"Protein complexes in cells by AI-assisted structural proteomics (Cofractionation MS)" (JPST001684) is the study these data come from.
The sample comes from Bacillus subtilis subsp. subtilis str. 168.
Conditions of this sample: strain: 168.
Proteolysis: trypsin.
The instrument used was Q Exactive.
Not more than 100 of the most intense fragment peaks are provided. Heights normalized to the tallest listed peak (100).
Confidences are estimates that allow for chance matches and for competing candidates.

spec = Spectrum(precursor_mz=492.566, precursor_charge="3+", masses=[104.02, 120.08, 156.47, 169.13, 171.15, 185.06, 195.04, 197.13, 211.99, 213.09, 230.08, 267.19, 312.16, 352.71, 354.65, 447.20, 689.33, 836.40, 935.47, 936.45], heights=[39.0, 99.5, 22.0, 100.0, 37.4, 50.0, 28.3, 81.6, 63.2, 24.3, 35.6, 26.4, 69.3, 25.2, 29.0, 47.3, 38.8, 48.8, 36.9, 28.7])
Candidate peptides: {"(pyro)-QTPDAVALMFEDR": 0.60, "other": 0.40}
Measured neutral mass: 1474.676 Da
Matched peaks: 213.09 [b2], 120.08 [immonium F]